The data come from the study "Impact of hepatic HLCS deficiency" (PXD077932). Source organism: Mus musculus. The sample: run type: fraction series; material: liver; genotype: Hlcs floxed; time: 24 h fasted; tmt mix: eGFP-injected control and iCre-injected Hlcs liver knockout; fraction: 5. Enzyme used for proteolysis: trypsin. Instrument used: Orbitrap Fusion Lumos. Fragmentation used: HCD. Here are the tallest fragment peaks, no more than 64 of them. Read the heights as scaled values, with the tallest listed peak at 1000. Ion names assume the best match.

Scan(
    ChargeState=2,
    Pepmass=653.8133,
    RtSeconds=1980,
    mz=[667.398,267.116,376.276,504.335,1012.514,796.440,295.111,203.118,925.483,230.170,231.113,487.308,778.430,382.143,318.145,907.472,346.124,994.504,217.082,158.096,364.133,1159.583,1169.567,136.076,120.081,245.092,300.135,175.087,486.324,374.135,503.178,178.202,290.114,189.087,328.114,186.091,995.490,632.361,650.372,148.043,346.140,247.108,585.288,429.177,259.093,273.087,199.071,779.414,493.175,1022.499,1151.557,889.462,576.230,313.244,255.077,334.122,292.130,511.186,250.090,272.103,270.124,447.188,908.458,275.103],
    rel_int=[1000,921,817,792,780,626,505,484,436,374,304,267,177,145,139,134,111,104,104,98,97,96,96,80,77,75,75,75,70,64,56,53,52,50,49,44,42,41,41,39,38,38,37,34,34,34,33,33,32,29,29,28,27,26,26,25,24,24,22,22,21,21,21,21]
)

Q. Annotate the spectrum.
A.
| m/z | ion |
|---|---|
| 376.276 | y1 +K[TMT6plex] |
| 504.335 | y2 +Q |
| 667.398 | y3 +Y |
| 796.440 | y4 +E |
| 925.483 | y5 +E |
| 1012.514 | y6 +S |
| 1159.583 | y7 +F |
| 295.111 | b2 +M[Oxidation]F |
| 382.143 | b3 +S |
| 511.186 | b4 +E |
| 486.324 | y2-H2O |
| 487.308 | y2-NH3 |
| 650.372 | y3-NH3 |
| 778.430 | y4-H2O |
| 779.414 | y4-NH3 |
| 907.472 | y5-H2O |
| 908.458 | y5-NH3 |
| 994.504 | y6-H2O |
| 995.490 | y6-NH3 |
| 231.113 | b2-CH4SO |
| 318.145 | b3-CH4SO |
| 364.133 | b3-H2O |
| 447.188 | b4-CH4SO |
| 493.175 | b4-H2O |
| 576.230 | b5-CH4SO |
| 267.116 | a2 |
| 189.087 | SE-CO internal |
| 199.071 | SE-H2O internal |
| 217.082 | SE internal |
| 259.093 | EE internal |
| 292.130 | YQ internal |
| 328.114 | SEE-H2O internal |
| 346.124 | SEE internal |
| 120.081 | imm. F |
| 136.076 | imm. Y |
| 230.170 | whole tag |

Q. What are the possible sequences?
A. M[Oxidation]FSEEYQK[TMT6plex] - 99%

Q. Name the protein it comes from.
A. Beta-glucuronidase (Gusb, P12265), residues 552 to 559.

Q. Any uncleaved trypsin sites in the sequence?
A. The peptide contains none.

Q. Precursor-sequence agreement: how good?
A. m/z (calc) = 653.8130; error = +0.5 ppm.

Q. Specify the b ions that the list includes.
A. b2, b3 and b4.